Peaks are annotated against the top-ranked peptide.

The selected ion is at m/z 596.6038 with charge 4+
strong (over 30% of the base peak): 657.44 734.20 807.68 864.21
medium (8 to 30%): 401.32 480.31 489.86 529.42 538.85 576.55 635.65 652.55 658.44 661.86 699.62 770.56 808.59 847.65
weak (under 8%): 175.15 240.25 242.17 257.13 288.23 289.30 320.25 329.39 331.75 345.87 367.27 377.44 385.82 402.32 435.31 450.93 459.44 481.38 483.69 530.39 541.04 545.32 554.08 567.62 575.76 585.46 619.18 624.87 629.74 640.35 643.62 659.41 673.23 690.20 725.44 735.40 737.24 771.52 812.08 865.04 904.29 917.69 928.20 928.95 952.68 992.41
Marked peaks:
288.23: y2
401.32: y3
529.42: y4
657.44: y5
329.39: y5^2
770.56: y6
385.82: y6^2
917.69: y7
459.44: y7^2
847.65: y14^2
904.29: y15^2
952.68: y16^2
635.65: y16^3
480.31: b2
652.55: b10^2
734.20: b11^2
489.86: b11^3
807.68: b12^2
538.85: b12^3
864.21: b13^2
576.55: b13^3
928.20: b14^2
661.86: b15^3
699.62: b16^3
640.35: y5-NH3
402.32: y3+i
481.38: b2+i
530.39: y4+i
658.44: y5+i
771.52: y6+i
Putative peptide: [TMT6plex]-HIPIAGRDITYFIQQLLR (99%)
Precursor error: +5.1 ppm
Intensity explained: 83%
Bonds covered: 10 of 17
Residues whose order the peaks leave open: H1-I2, A5-T10, L17-R18

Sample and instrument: Sampled organism(s): Homo sapiens. The study examines which biological processes MYDGF regulates in lung cells, following its identification as a candidate regulator in EGFR wild-type lung adenocarcinoma. Cells from a normal lung fibroblast line, an EGFR wild-type and an EGFR-mutant adenocarcinoma line were treated with control or MYDGF siRNA and compared by TMT 6-plex proteomics. All six runs are strong cation exchange fractions of one pooled TMT mix. The digestion used trypsin. These are CID spectra acquired on Orbitrap Fusion Lumos. Fragment m/z values are accurate only to about 0.5.